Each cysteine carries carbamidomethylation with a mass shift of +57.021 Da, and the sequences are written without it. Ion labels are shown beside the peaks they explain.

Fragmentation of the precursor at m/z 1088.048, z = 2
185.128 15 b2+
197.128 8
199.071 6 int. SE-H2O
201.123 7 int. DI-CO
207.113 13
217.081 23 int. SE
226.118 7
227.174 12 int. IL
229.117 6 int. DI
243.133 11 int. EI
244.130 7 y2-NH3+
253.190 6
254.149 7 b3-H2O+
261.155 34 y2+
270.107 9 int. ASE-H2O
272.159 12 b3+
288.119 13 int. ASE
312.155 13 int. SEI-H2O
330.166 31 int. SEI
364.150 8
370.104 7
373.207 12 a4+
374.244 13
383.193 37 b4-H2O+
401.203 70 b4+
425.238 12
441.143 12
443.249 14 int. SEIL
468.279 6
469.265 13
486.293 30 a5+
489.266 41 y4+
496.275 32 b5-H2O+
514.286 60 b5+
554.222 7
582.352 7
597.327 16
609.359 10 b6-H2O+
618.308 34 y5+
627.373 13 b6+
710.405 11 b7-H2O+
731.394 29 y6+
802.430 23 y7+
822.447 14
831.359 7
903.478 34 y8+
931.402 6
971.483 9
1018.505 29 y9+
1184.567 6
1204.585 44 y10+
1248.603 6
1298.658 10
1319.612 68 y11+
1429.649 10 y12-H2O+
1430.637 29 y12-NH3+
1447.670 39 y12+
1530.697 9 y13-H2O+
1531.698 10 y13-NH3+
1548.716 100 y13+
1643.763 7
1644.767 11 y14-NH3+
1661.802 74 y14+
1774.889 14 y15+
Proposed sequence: LASEILTQDWDTALEDINK
Confidence: 99%
Competing matches: nothing close
PTMs: none | Molecular formula: C95H151N23O35 | Share of listed intensity explained: 85% | Bonds covered: 15 of 18 | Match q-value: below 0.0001 | Protein match: Eukaryotic translation initiation factor 3 subunit E (A0A7M7G5Q9) | Position in protein: 175-193 | Precursor neutral mass: 2174.081 Da | Order not fixed by the main ion series: L1-A2, D16-I17, N18-K19

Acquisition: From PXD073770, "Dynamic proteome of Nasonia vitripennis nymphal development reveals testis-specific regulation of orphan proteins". The sample under study is from Nasonia vitripennis. Digestion enzyme: trypsin. Mass spectrometer: Q Exactive HF.